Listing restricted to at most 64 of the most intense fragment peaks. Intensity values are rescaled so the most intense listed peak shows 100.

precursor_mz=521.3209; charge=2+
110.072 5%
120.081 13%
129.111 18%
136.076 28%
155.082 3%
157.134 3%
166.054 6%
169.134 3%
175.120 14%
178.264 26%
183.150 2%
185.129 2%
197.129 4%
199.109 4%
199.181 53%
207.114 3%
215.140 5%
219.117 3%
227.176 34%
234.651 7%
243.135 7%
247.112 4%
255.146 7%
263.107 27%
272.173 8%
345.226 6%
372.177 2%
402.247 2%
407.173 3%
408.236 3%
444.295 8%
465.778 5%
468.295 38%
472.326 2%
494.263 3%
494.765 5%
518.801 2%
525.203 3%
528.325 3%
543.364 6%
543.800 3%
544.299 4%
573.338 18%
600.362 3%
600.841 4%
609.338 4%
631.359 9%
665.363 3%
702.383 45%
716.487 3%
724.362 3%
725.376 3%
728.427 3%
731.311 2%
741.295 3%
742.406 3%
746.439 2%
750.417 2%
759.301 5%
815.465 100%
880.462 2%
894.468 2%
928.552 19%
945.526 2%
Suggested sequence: ILLEEVGLR (0.99)
Formula: C47H84N12O14; Monoisotopic mass: 1040.6230 Da; Share of listed intensity explained: 50%; Backbone bonds with an ion: 7 of 8; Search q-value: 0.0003
What each peak is: 175.12 y1, 345.23 y3, 444.30 y4, 573.34 y5, 702.38 y6, 815.47 y7, 408.24 y7 2+, 928.55 y8, 227.18 b2, 199.18 a2, 215.14 internal-LE-CO, 243.14 internal-LE, 372.18 internal-LEE
Likely co-fragmented peptide: M(+15.99)VYDSFVAYPVPR (3+, m/z 520.59): 247.11 b2, 272.17 y2, 468.30 y4, 525.20 b4, 631.36 y5, 759.30 b6

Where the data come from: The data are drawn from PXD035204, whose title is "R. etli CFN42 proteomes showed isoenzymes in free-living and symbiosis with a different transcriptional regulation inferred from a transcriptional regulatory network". Sample from Rhizobium etli CFN 42. The sample: strain: CFN42; material: bacteroids from root nodules; setting: symbiosis with Phaseolus vulgaris; time: 18 days post-inoculation. Proteolysis: trypsin. For these measurements the instrument was LTQ and fragmentation was done by HCD.